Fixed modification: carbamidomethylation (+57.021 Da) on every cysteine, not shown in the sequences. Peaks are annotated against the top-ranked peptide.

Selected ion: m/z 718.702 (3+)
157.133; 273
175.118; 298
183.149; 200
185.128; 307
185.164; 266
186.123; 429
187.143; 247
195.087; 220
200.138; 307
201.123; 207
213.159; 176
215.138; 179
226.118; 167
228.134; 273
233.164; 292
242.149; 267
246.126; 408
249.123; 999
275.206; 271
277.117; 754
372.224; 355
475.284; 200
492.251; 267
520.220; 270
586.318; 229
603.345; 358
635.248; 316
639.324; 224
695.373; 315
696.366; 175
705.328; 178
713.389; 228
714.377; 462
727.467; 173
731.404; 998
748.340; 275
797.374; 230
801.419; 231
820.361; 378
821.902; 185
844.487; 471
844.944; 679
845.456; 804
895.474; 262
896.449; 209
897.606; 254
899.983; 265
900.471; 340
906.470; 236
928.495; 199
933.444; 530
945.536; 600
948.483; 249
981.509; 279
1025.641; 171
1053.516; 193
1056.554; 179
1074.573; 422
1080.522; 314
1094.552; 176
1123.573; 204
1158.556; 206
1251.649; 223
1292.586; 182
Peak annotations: b2 = 186.123 | y4 = 475.284 | int PCYV = 520.220 | y5-NH3 = 586.318 | y5 = 603.345 | int PCYVD = 635.248 | b6 = 705.328 | y6-H2O = 713.389 | y6-NH3 = 714.377 | y6 = 731.404 | b7 = 820.361 | y7 = 844.487 | y8-NH3 = 928.495 | b8 = 933.444 | y8 = 945.536 | y9-H2O = 1056.554 | y9 = 1074.573 | b9 = 1080.522 | b11-H2O = 1292.586
Proposed sequence: GKPCYVDLFETLQQNTLK
Match confidence: 0.99
Other contenders: -
Modifications: only the fixed ones | Molecular formula: C96H152N24O30S | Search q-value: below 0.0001

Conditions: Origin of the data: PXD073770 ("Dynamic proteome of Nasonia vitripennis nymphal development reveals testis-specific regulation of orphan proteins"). Biological source: Nasonia vitripennis. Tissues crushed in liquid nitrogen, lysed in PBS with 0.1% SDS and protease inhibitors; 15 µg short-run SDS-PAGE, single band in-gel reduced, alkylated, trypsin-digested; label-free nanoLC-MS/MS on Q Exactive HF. Cleavage enzyme: trypsin. The mass spectrometer used for acquisition was Q Exactive HF.